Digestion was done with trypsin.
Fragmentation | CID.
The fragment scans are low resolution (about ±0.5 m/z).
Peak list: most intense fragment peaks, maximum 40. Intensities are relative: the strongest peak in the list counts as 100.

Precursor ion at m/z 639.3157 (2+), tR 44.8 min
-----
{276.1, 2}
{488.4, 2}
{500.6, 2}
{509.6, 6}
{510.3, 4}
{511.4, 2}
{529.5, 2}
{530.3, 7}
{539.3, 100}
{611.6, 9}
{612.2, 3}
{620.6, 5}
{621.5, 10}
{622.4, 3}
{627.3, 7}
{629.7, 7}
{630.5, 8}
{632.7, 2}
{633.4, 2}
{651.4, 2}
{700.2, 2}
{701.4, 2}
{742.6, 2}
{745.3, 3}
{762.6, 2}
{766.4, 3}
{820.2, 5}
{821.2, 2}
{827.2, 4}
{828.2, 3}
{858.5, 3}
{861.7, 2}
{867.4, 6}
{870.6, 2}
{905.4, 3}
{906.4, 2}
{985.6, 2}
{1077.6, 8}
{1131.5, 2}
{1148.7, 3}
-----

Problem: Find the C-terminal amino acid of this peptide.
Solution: It is lysine (K).

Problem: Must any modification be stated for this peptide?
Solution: No reportable modification.

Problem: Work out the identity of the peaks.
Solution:
276.1: y2
488.4: y4
539.3: y9(2+)
627.3: b6
630.5: precursor-18(2+)
633.4: y5-18
651.4: y5
766.4: y6
867.4: y7
1077.6: y9
1131.5: b10

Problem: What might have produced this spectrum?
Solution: SLPLTDYPDEK (0.99)

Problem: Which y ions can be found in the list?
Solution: y2, y4, y5, y6, y7 and y9.

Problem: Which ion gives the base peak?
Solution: Identity of m/z 539.3: y9(2+) - the last 9 residues (PLTDYPDEK), charge 2+.